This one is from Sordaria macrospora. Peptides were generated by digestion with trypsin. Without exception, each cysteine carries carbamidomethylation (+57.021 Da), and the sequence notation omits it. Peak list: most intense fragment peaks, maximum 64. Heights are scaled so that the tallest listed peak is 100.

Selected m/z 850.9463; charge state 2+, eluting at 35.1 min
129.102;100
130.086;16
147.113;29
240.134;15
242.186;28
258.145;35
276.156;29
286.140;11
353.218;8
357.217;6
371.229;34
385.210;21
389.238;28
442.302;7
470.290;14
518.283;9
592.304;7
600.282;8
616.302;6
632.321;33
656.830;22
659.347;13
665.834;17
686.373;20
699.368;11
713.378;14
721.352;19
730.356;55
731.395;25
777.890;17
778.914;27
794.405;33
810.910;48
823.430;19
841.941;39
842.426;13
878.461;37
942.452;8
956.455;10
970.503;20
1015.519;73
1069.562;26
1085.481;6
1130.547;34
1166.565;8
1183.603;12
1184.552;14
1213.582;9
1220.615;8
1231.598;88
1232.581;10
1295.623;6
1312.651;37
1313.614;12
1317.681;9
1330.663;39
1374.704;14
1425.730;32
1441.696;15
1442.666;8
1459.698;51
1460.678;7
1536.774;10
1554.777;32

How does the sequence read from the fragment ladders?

With a charge of 2+, the precursor at m/z 850.9463 amounts to 1699.878 Da as a neutral molecule.

y ladder, starting at 19.018 for water plus a proton, read from the C-terminus:
y1 147.113: +128.095 = K
y2 276.156: +129.043 = E
y3 389.238: +113.082 = L/I
y4 518.283: +129.045 = E
y5 632.321: +114.038 = N
y6 731.395: +99.074 = V
y7 878.461: +147.066 = F
y8 1015.519: +137.058 = H
y9 1130.547: +115.028 = D
y10 1231.598: +101.051 = T
y11 1330.663: +99.065 = V
y12 1459.698: +129.035 = E
Remainder from the last y ion to MH+: 241.19 = possibly K + L/I (order not shown)

Stepping through the b ions from the N-terminus, beginning from a proton (1.007):
b2 242.186: +241.179 = possibly K + L/I (order not shown)
b3 371.229: +129.043 = E
b 686.373: +315.144 = a stretch that the mass alone does not identify
b 823.430: +137.057 = H
b 970.503: +147.073 = F
b 1069.562: +99.059 = V
b 1183.603: +114.041 = N
b 1312.651: +129.048 = E
b 1425.730: +113.079 = L/I
b 1554.777: +129.047 = E
End of the b ladder to MH+ - H2O: 128.10 = K

That gives <241.179>EVTDHFVNELEK; these steps do not settle the rest. I and L are not distinguished.

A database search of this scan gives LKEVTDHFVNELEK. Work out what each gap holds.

241.179 Da is LK, whose residues add up to 241.179.
The whole peptide comes to 1699.878 Da, against 1699.878 measured.

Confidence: firm
Labelled peaks: [(147.11, "y1"), (276.16, "y2"), (389.24, "y3"), (518.28, "y4"), (632.32, "y5"), (731.40, "y6"), (878.46, "y7"), (1015.52, "y8"), (1130.55, "y9"), (1231.60, "y10"), (616.30, "y10^2"), (1330.66, "y11"), (665.83, "y11^2"), (1459.70, "y12"), (730.36, "y12^2"), (794.41, "y13^2"), (242.19, "b2"), (371.23, "b3"), (686.37, "b6"), (823.43, "b7"), (970.50, "b8"), (1069.56, "b9"), (1183.60, "b10"), (592.30, "b10^2"), (1312.65, "b11"), (656.83, "b11^2"), (1425.73, "b12"), (713.38, "b12^2"), (1554.78, "b13"), (777.89, "b13^2"), (129.10, "y1-H2O"), (130.09, "y1-NH3"), (258.15, "y2-H2O"), (1213.58, "y10-H2O"), (1441.70, "y12-H2O"), (1442.67, "y12-NH3"), (721.35, "y12-H2O^2"), (353.22, "b3-H2O"), (1295.62, "b11-NH3"), (1536.77, "b13-H2O"), (841.94, "precursor-H2O^2"), (842.43, "precursor-NH3^2")]